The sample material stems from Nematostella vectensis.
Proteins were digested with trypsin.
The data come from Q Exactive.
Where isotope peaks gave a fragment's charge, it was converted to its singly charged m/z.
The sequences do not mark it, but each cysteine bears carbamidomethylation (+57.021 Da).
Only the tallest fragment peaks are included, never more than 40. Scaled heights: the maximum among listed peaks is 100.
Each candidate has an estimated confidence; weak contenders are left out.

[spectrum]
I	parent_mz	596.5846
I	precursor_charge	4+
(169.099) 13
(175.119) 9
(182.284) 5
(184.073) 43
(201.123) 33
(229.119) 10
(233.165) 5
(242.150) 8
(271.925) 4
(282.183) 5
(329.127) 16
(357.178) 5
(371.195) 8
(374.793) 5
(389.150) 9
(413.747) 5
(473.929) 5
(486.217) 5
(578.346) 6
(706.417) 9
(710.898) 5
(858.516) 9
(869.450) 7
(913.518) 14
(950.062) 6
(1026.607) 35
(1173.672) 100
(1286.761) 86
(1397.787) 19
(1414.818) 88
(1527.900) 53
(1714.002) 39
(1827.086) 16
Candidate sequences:
  DLCPAISVLQLFLSSPRPTLR	99%
Elemental formula: C107H179N29O30S | Theoretical neutral mass: 2382.3093 Da | Share of listed intensity explained: 81% | Source protein: Coatomer subunit gamma (NEMVEDRAFT_v1g186367, A7S6Q5) | Position in protein: 284-304 | Protein's organism: Nematostella vectensis | Precursor neutral mass: 2382.309 Da
Ions assigned: {"y1": 175.119, "y7++": 413.747, "y8": 913.518, "y9": 1026.607, "y10": 1173.672, "y11": 1286.761, "y12": 1414.818, "y13": 1527.900, "y15": 1714.002, "y16": 1827.086, "b2": 229.119, "b3": 389.150, "y12-NH3": 1397.787, "a2": 201.123, "int(PA)": 169.099, "int(LQ)": 242.150, "int(PAI)": 282.183, "int(CPA)": 329.127}